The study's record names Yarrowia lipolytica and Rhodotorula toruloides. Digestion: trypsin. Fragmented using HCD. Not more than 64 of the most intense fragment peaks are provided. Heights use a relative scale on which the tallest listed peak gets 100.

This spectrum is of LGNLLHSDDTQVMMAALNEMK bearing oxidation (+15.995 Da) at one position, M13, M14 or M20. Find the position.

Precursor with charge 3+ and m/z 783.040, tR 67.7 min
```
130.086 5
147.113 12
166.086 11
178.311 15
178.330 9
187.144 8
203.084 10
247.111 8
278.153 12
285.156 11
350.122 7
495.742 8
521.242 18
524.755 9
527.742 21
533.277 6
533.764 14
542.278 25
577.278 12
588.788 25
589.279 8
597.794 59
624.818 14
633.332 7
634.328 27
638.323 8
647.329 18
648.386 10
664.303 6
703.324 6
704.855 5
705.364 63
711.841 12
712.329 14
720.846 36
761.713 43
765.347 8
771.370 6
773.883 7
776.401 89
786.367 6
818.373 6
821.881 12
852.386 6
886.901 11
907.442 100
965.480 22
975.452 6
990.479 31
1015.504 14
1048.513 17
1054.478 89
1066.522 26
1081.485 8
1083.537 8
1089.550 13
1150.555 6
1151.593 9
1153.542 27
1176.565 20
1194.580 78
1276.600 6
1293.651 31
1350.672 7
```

Putting the modification on M13 matches b13++ at 720.846 and y8 at 907.442; putting it on M14 does not. On the basis of y6 at 705.364, y7 at 776.401 and y8 at 907.442, the site that fits is M13, not M20. Modified at M13: LGNLLHSDDTQVM[+15.9949]MAALNEMK.

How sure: 99%
Identified fragments: 147.11 y1, 278.15 y2, 521.24 y4, 634.33 y5, 705.36 y6, 776.40 y7, 907.44 y8, 1054.48 y9, 527.74 y9++, 1153.54 y10, 577.28 y10++, 975.45 y17++, 285.16 b3, 648.39 b6, 965.48 b9, 1066.52 b10, 533.76 b10++, 1194.58 b11, 597.79 b11++, 1293.65 b12, 647.33 b12++, 720.85 b13++, 786.37 b14++, 821.88 b15++, 130.09 y1-NH3, 990.48 y9-CH4SO, 495.74 y9-CH4SO++, 1089.55 y10-CH4SO, 1048.51 b10-H2O, 524.76 b10-H2O++, 1176.57 b11-H2O, 588.79 b11-H2O++, 589.28 b11-NH3++, 638.32 b12-H2O++, 711.84 b13-H2O++, 712.33 b13-NH3++, 761.71 p-CH4SO+++, 203.08 internal MA, 247.11 internal VM[+15.9949], 350.12 internal M[+15.9949]MA